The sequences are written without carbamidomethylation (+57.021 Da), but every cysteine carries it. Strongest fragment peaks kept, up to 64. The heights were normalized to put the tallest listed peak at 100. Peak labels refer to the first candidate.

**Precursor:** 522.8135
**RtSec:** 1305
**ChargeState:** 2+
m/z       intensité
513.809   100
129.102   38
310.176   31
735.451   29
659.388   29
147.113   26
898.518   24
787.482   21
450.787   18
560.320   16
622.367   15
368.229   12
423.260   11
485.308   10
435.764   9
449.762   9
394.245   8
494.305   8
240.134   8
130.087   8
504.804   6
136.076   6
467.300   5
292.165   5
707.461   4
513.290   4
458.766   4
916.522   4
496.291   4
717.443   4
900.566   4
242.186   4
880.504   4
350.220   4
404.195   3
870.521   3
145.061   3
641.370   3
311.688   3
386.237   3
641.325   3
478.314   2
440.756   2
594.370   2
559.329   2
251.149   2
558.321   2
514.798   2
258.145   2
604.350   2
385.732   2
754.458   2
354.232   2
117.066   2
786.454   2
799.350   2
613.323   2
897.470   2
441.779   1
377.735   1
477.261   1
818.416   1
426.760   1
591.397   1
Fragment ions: 117.07 a2 | 129.10 y1-H2O | 130.09 y1-NH3 | 136.08 Imm-Y | 145.06 b2 | 147.11 y1 | 240.13 b3-H2O | 242.19 internal LK | 251.15 internal HL | 258.15 b3 | 292.17 y2-H2O | 310.18 y2 | 311.69 b6(2+) | 350.22 internal VHL | 368.23 b7(2+) | 385.73 y6-NH3(2+) | 386.24 b4 | 394.25 y6(2+) | 423.26 y3 | 440.76 b8-H2O(2+) | 449.76 b8(2+) | 450.79 y7(2+) | 467.30 b5-H2O | 478.31 internal LKVH | 485.31 b5 | 494.31 y8(2+) | 513.81 precursor-H2O(2+) | 560.32 y4 | 594.37 a6 | 622.37 b6 | 659.39 y5 | 707.46 a7 | 717.44 b7-H2O | 735.45 b7 | 787.48 y6 | 870.52 a8 | 880.50 b8-H2O | 898.52 b8 | 900.57 y7
ID: GSLKVHLYK 0.99
Modified residues: none
Chemical formula: C49H81N13O12
Theoretical neutral mass: 1043.6128 Da
Share of listed intensity explained: 88%
Precursor neutral mass: 1043.612 Da
Order not shown by the fragments: none

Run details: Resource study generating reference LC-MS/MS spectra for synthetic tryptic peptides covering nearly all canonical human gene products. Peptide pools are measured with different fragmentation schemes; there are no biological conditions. These are HCD spectra. Material: synthetic peptides.